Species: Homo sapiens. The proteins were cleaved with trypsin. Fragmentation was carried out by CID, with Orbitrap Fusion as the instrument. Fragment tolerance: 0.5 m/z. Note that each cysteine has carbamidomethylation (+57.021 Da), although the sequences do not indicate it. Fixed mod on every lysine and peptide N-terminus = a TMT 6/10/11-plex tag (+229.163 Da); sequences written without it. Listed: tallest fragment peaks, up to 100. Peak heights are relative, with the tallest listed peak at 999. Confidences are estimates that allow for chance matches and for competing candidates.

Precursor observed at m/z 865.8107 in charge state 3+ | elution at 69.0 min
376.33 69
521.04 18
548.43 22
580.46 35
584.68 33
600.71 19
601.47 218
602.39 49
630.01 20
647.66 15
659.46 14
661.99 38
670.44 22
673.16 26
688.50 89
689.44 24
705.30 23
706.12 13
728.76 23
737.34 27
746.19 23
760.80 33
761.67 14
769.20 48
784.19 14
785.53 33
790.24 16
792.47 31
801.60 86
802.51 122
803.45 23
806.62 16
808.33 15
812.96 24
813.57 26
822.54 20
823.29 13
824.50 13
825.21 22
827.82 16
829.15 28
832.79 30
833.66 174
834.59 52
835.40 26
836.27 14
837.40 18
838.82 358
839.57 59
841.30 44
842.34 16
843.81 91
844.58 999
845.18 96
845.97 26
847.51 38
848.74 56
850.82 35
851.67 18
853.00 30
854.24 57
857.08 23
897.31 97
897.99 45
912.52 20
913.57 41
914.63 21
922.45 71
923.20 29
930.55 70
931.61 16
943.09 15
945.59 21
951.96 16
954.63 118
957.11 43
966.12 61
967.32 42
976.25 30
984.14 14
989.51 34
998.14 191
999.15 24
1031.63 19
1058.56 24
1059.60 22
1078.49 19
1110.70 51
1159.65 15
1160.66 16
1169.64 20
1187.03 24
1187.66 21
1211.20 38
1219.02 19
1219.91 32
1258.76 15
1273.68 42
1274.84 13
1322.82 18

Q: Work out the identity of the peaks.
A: 376.33 y1, 601.47 y3, 688.50 y4, 802.51 y5, 930.55 y6, 1058.56 y7, 1273.68 y9, 833.66 b10^2, 897.31 b11^2, 954.63 b12^2, 998.14 b13^2, 670.44 y4-18, 913.57 y6-17, 602.39 y3+i, 689.44 y4+i, 803.45 y5+i, 931.61 y6+i, 1274.84 y9+i

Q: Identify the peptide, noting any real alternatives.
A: M(+15.99)KTPVQYSQQQNSPQK, probability 99%

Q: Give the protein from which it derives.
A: Proliferation marker protein Ki-67 (MKI67, P46013), residues 345 to 360.

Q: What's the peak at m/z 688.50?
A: You are looking at y4 at m/z 688.50, which corresponds to the last 4 residues (SPQK), charge 1+.